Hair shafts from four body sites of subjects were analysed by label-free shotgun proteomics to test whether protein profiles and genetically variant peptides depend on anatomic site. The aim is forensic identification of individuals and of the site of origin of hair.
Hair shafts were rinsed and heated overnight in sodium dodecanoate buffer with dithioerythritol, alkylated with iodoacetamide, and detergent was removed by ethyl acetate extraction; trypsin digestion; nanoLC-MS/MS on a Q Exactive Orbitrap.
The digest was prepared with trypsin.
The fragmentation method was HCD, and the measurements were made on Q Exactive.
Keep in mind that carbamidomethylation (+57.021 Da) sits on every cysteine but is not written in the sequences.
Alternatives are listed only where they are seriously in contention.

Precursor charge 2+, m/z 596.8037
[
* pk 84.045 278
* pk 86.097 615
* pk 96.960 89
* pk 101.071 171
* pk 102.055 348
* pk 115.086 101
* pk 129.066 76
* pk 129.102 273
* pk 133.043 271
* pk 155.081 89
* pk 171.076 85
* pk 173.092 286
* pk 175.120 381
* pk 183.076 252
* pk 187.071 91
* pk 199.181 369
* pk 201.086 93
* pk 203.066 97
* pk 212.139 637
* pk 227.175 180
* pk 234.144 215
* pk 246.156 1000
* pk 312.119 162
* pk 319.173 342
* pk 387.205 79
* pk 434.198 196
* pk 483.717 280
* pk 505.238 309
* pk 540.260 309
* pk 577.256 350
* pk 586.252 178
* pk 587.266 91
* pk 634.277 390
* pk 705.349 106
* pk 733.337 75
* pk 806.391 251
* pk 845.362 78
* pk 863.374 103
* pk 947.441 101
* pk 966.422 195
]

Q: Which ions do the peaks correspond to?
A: 175.12 is y1 +R, 246.16 is y2 +A, 577.26 is y5 +SEN[Deamidated], 705.35 is y6 +K, 806.39 is y7 +T, 966.42 is y8 +C, 483.72 is y8++, 540.26 is y9++ +L, 227.18 is b2 +IL, 387.21 is b3 +C, 947.44 is b8, 199.18 is a2, 187.07 is internal N[Deamidated]A, 84.05 is imm(E-H2O), 86.10 is imm(L/I), 102.06 is imm(E), 133.04 is imm(C(cam))

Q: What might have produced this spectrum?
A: ILCTKSEN[Deamidated]AR
How sure: very strong

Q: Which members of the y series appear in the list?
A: y1, y2, y5, y6, y7, y8 and y9.

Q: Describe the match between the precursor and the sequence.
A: Calculated m/z 596.8032 implies an error of +0.9 ppm.

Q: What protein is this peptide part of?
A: Keratin, type I cuticular Ha1 (KRT31, Q15323), residues 117 to 126.